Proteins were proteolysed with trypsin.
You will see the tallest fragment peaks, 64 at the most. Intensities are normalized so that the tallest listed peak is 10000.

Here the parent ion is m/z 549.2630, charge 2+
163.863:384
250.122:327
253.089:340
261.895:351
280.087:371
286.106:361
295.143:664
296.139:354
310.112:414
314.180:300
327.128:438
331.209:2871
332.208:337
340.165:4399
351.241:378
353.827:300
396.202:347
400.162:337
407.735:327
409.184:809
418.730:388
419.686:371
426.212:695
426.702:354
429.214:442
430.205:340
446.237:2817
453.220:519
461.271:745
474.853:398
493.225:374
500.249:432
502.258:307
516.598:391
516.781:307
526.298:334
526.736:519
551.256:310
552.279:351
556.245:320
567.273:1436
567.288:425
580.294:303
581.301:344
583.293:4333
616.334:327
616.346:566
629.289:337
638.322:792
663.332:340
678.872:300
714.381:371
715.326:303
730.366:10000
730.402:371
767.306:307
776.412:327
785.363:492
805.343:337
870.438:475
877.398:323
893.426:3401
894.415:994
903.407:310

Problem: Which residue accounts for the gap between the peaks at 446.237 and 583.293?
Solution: The spacing comes out at 137.056. That corresponds to histidine (H), residue mass 137.059.

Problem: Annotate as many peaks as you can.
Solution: y3 331.21, y4 446.24, y5 583.29, y6 730.37, y7 893.43, b5 767.31, y3-17 314.18, y4-17 429.21, a2 340.17, internal HDG 310.11, internal FHD 400.16, internal HDGV 409.18

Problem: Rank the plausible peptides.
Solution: [Carbamidomethyl]-FYFHDGVR
How sure: 0.85